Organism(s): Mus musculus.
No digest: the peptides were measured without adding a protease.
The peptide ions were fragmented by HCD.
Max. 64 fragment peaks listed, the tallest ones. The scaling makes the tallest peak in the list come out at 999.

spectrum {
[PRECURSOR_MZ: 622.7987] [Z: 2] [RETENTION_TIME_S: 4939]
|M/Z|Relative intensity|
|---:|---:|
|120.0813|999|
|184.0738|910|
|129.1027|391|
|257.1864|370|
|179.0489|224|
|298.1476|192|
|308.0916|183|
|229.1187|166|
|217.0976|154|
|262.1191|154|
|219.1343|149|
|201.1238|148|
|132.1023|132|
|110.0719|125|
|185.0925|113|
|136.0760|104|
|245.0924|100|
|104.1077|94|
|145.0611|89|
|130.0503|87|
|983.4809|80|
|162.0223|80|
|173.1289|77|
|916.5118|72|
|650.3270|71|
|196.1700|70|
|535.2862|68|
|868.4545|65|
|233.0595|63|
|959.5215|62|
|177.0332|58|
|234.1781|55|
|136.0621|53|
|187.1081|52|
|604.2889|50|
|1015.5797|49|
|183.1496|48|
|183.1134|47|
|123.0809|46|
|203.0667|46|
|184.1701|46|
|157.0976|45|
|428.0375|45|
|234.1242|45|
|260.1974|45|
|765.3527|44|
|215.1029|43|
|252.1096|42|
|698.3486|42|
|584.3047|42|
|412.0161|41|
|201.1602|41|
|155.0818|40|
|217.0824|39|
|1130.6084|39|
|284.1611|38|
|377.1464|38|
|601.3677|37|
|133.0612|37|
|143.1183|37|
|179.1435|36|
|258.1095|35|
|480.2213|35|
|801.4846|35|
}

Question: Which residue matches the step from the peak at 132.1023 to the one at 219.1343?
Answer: A difference of 87.0320 is observed; it matches serine (S), residue mass 87.0320.

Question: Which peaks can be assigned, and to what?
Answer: Imm-F 120.0813, b2 262.1191, y2 219.1343, y2-H2O 201.1238, y1 132.1023, Imm-H 110.0719, b2-NH3 245.0924, y9 983.4809, y8 868.4545, a2 234.1242, y6 698.3486, y5 584.3047, b3 377.1464, internal NHLD 480.2213

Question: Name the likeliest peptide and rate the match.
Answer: FNDGLNHLDSL - 99%
Likely interfering peptide: IDVDTVNGGLKL [z=2] - b2 229.1187, y2 260.1974, y6 601.3677, y8 801.4846, y9 916.5118, y10 1015.5797, y11 1130.6084